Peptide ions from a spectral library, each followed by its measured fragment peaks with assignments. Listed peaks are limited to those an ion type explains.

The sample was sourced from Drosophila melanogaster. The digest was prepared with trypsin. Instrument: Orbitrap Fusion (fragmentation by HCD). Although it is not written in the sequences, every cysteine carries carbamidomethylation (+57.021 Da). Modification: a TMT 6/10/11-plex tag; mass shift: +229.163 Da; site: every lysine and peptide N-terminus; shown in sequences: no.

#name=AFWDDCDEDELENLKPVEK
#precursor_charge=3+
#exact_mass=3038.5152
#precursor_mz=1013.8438
* 120.081 | 6 (Imm-F)
* 230.170 | 100 (tag ion)
* 273.212 | 16 (a1)
* 301.207 | 31 (b1)
* 376.276 | 37 (y1)
* 448.276 | 20 (b2)
* 505.319 | 16 (y2)
* 606.360 | 12 (a3)
* 634.358 | 9 (b3)
* 701.440 | 69 (y4)
* 707.940 | 8 (y8^2)
* 749.383 | 19 (b4)
* 864.411 | 18 (b5)
* 1139.467 | 13 (b7)
Reliability: almost certain

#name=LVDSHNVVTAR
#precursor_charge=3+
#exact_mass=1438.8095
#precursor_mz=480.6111
* 110.071 | 100 (Imm-H)
* 112.087 | 7 (Imm-R-NH3)
* 158.092 | 14 (y1-NH3)
* 175.119 | 39 (y1)
* 214.118 | 9 (int NV)
* 229.129 | 7 (y2-NH3)
* 230.170 | 37 (tag ion)
* 315.260 | 5 (a1)
* 343.254 | 9 (b1)
* 347.203 | 6 (y3)
* 391.224 | 10 (b5^2)
* 442.323 | 7 (b2)
* 446.270 | 10 (y4)
* 448.245 | 11 (b6^2)
* 545.341 | 19 (y5)
* 557.349 | 38 (b3)
* 644.381 | 30 (b4)
* 659.384 | 13 (y6)
Reliability: almost certain

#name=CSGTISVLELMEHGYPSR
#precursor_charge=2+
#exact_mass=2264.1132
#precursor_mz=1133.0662
* 110.071 | 68 (Imm-H)
* 230.170 | 91 (tag ion)
* 362.206 | 56 (a1)
* 390.200 | 100 (b1)
* 534.255 | 40 (b3)
* 579.289 | 50 (y5)
* 607.309 | 28 (a4)
* 635.302 | 49 (b4)
* 716.346 | 65 (y6)
* 748.387 | 42 (b5)
* 817.397 | 25 (b6-H2O)
* 835.420 | 52 (b6)
* 872.431 | 28 (b14^2)
* 934.481 | 29 (b7)
* 953.971 | 35 (b15^2)
* 976.429 | 32 (y8)
* 1047.575 | 32 (b8)
* 1089.518 | 63 (y9)
* 1176.612 | 63 (b9)
* 1218.542 | 36 (y10)
* 1331.641 | 52 (y11)
* 1517.736 | 54 (y13)
* 1875.913 | 29 (y17)
Reliability: almost certain

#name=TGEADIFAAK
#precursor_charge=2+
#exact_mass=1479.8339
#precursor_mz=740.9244
* 120.081 | 7 (Imm-F)
* 187.071 | 2 (int GE)
* 230.170 | 68 (tag ion)
* 303.222 | 10 (a1)
* 331.217 | 13 (b1)
* 373.135 | 2 (int GEAD)
* 376.275 | 29 (y1)
* 388.239 | 6 (b2)
* 447.312 | 24 (y2)
* 489.287 | 11 (a3)
* 517.282 | 22 (b3)
* 518.350 | 22 (y3)
* 560.324 | 4 (a4)
* 588.318 | 9 (b4)
* 665.418 | 27 (y4)
* 685.334 | 3 (b5-H2O)
* 703.345 | 100 (b5)
* 731.918 | 6 (precursor-H2O^2)
* 778.502 | 26 (y5)
* 788.434 | 7 (a6)
* 816.429 | 31 (b6)
* 893.529 | 9 (y6)
* 935.503 | 8 (a7)
* 945.487 | 1 (b7-H2O)
* 963.498 | 29 (b7)
* 964.567 | 9 (y7)
* 1006.540 | 3 (a8)
* 1034.534 | 24 (b8)
* 1077.579 | 2 (a9)
* 1105.572 | 12 (b9)
* 1150.630 | 12 (y9)
Reliability: almost certain

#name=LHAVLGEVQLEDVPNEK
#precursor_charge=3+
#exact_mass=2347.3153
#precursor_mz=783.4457
* 110.071 | 8 (Imm-H)
* 171.112 | 3 (int AV)
* 187.071 | 5 (int GE)
* 197.128 | 5 (int VP)
* 212.103 | 7 (int PN)
* 215.139 | 3 (int LE-CO)
* 225.123 | 3 (int LE-H2O)
* 228.134 | 9 (int VQ)
* 230.169 | 25 (tag ion)
* 240.660 | 5 (b2^2)
* 242.150 | 4 (int QL)
* 243.134 | 4 (int LE)
* 245.077 | 4 (int ED)
* 276.179 | 16 (b3^2)
* 300.155 | 7 (int LGE)
* 315.259 | 3 (a1)
* 325.713 | 20 (b4^2)
* 341.146 | 3 (int PNE)
* 343.254 | 9 (b1)
* 358.161 | 5 (int LED)
* 358.711 | 7 (y4^2)
* 376.275 | 23 (y1)
* 382.254 | 9 (b5^2)
* 410.765 | 18 (b6^2)
* 475.286 | 54 (b7^2)
* 480.313 | 15 (b2)
* 505.318 | 12 (y2)
* 523.355 | 3 (a3)
* 524.820 | 8 (b8^2)
* 533.335 | 3 (b3-H2O)
* 551.350 | 30 (b3)
* 579.845 | 3 (b9-H2O^2)
* 588.850 | 7 (b9^2)
* 589.351 | 8 (b9^2 isotope)
* 602.334 | 3 (y3-NH3)
* 619.361 | 19 (y3)
* 622.423 | 3 (a4)
* 650.418 | 36 (b4)
* 699.389 | 4 (y4-NH3)
* 716.413 | 100 (y4)
* 763.501 | 18 (b5)
* 815.482 | 7 (y5)
* 820.523 | 9 (b6)
* 921.572 | 5 (a7)
* 930.507 | 7 (y6)
* 949.566 | 30 (b7)
* 1048.637 | 15 (b8)
* 1059.554 | 5 (y7)
* 1172.635 | 2 (y8)
* 1176.695 | 5 (b9)
Reliability: almost certain